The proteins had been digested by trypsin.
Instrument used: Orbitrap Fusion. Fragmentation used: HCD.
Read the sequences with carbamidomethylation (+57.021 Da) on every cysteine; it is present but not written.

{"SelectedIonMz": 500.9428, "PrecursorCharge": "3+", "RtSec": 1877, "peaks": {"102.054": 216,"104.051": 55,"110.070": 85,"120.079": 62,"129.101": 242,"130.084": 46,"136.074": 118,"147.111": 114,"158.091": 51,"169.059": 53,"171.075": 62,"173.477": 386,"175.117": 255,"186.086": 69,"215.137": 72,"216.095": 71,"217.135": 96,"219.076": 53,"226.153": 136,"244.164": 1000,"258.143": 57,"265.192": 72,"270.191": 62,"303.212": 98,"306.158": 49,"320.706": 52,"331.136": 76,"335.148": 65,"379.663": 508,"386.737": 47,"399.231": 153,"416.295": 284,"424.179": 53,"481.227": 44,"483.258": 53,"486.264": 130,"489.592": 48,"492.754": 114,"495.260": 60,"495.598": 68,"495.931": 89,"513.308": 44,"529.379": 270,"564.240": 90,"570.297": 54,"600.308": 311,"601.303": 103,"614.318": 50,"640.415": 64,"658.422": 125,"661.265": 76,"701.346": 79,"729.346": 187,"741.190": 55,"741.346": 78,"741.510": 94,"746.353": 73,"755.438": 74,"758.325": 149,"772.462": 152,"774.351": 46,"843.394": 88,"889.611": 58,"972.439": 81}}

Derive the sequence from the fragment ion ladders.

With a charge of 3+, the precursor at m/z 500.9428 amounts to 1499.807 Da as a neutral molecule.

The y ions, taken from the C-terminus, build up from water plus a proton (19.018):
y1 175.117: +156.099 = R
y2 303.212: +128.095 = K
y3 416.295: +113.083 = L/I
y4 529.379: +113.084 = L/I
y5 658.422: +129.043 = E
y6 772.462: +114.040 = N
The gap from the last y ion to the whole peptide (MH+) is 728.35, which corresponds to a gap that this step does not resolve

b series, reading in from the N-terminus, initial value a proton (1.007):
b2 270.191: +269.184 = possibly L/I + R
b3 399.231: +129.040 = E
b4 486.264: +87.033 = S
b5 600.308: +114.044 = N
b6 729.346: +129.038 = E
b7 843.394: +114.048 = N
b8 972.439: +129.045 = E

What the steps support is [269.184 Da]ESNENELLKR; they leave the rest open. L = Leu or Ile.

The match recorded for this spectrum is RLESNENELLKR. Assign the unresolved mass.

- RL: calculated 269.185, observed 269.184
Calculated mass 1499.806 Da; observed 1499.807 Da.

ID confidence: 99%
Peak assignments: imm(E) (102.054), y1-NH3 (158.091), y1 (175.117), y4^2 (265.192), b2 (270.191), y2 (303.212), y5-H2O^2 (320.706), y6^2 (386.737), b3 (399.231), y3 (416.295), b4 (486.264), parent-NH3^3 (495.260), parent-NH3^3+i (495.598), parent-NH3^3+2i (495.931), y4 (529.379), b5 (600.308), y5-H2O (640.415), y5 (658.422), b6 (729.346), y6-NH3 (755.438), y6 (772.462), b7 (843.394), b8 (972.439)